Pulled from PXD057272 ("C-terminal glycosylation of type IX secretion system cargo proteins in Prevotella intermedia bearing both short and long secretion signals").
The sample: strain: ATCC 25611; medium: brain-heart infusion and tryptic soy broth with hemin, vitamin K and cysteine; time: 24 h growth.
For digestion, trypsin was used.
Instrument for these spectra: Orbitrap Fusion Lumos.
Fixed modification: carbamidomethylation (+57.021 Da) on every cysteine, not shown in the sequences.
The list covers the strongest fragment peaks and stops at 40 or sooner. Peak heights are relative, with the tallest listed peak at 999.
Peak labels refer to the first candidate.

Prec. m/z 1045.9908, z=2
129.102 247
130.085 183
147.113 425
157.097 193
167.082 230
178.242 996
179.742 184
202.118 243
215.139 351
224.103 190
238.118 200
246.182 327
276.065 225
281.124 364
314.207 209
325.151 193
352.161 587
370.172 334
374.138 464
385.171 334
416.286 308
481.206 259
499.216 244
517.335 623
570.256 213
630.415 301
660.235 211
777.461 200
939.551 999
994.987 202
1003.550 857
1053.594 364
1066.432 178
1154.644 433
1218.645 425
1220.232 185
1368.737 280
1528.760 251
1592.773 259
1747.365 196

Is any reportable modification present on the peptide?
Yes, as follows: oxidation on M14.

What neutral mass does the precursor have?
2089.967 Da, which is the difference m/z − 1.00728 multiplied by 2.

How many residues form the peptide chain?
A total of 20 residues.

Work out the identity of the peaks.
147.113: y_1
246.182: y_2
416.286: y_4
517.335: y_5
630.415: y_6
777.461: y_7
1003.550: y_9
1218.645: y_11
1592.773: y_14
370.172: b_5
499.216: b_6
129.102: y_1-H2O
130.085: y_1-NH3
939.551: y_9-CH4SO
1053.594: y_10-CH4SO
1154.644: y_11-CH4SO
1368.737: y_13-CH4SO
1528.760: y_14-CH4SO
281.124: b_4-H2O
352.161: b_5-H2O
481.206: b_6-H2O
215.139: int IT
276.065: int CD
374.138: int PEM(ox)
385.171: int PSAE

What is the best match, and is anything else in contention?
{"GGPSAECDVTNPEM(ox)ITAVVK": 0.98}

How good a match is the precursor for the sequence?
The calculated value is m/z 1045.9903, and the resulting error is +0.5 ppm.

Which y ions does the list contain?
y1, y2, y4, y5, y6, y7, y9, y11 and y14.

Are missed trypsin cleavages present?
There are none.